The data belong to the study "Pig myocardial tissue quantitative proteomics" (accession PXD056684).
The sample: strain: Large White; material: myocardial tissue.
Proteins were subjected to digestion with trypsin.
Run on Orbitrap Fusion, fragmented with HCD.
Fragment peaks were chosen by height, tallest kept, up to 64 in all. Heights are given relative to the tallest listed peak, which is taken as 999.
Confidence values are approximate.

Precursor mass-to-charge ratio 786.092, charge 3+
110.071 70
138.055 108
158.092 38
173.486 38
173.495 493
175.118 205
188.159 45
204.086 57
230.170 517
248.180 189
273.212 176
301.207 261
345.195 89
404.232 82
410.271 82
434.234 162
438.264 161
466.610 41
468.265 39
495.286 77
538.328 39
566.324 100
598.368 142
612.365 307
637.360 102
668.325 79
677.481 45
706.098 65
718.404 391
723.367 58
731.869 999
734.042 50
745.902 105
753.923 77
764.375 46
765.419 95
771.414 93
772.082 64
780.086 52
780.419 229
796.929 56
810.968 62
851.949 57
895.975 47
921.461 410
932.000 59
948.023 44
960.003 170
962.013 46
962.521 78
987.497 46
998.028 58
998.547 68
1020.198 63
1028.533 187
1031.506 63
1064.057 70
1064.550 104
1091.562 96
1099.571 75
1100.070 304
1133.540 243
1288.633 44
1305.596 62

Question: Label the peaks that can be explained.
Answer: imm(H) at 110.071; y1-NH3 at 158.092; y1 at 175.118; whole tag at 230.170; a1 at 273.212; b1 at 301.207; a2 at 410.271; y4 at 434.234; b2 at 438.264; b3 at 495.286; a4 at 538.328; b4 at 566.324; b8++ at 612.365; b5 at 637.360; b10++ at 718.404; y12++ at 745.902; b11++ at 753.923; b6 at 765.419; prec-H2O+++ at 780.086; prec-NH3+++ at 780.419; y14-NH3++ at 851.949; y15++ at 895.975; y9 at 921.461; y17++ at 960.003; b15++ at 962.013; b15++ isotope at 962.521; y18++ at 1028.533; y11 at 1133.540

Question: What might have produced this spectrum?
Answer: [TMT6plex]-AHGAAQTK[TMT6plex]PDALSSEASTR
Posterior probability: 99%

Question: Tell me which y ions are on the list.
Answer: y1, y4, y9, y11, y12, y15, y17 and y18.

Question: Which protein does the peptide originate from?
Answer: Very long-chain specific acyl-CoA dehydrogenase, mitochondrial (ACADVL, A0A0B8RTA8), residues 41 to 59.

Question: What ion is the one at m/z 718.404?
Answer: The ion observed at m/z 718.404 is b10++. It represents the first 10 residues (AHGAAQTKPD), charge 2+.